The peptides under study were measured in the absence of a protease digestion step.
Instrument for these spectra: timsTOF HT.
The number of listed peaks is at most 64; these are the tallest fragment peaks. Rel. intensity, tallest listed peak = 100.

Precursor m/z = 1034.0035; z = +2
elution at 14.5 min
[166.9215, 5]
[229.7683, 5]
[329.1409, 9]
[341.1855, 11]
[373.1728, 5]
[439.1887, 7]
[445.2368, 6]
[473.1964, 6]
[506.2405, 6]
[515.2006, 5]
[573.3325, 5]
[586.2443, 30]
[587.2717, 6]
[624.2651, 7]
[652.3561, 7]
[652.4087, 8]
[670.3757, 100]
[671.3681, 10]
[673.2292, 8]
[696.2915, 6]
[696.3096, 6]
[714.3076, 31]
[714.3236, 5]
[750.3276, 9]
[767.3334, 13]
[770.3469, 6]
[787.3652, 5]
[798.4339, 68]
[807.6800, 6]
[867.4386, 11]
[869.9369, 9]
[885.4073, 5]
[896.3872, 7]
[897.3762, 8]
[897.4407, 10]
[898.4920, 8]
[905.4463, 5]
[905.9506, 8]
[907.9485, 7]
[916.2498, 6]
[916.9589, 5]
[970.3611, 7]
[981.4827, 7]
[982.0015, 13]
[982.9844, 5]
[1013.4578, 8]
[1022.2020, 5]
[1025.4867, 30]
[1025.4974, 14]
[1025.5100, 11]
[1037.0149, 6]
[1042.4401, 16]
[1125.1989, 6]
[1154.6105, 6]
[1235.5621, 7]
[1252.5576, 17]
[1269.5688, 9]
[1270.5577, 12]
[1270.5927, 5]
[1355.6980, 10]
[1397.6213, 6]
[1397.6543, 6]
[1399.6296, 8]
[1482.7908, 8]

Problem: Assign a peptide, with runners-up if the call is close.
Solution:
1. EQAQEQAQEQVQPKPLES (confidence 99%)

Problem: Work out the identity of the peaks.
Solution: 329.1409 is b3, 439.1887 is b4-H2O, 445.2368 is y4, 573.3325 is y5, 586.2443 is b5, 652.3561 is y6-H2O, 670.3757 is y6, 696.2915 is b6-H2O, 714.3076 is b6, 767.3334 is b7-H2O, 798.4339 is y7, 869.9369 is y15^2+, 896.3872 is b8-NH3, 905.4463 is y16^2+, 905.9506 is y16^2+ M+1, 907.9485 is b16-H2O^2+, 916.9589 is b16^2+, 981.4827 is b17^2+, 1025.4867 is parent-NH3^2+, 1042.4401 is b9, 1154.6105 is y10, 1252.5576 is b11-NH3, 1269.5688 is b11, 1397.6213 is b12

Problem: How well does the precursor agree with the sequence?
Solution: +0.4 ppm, based on a calculated m/z of 1034.0031.

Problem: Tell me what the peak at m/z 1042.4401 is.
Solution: m/z 1042.4401 is identified as b9, representing the first 9 residues (EQAQEQAQE), charge 1+.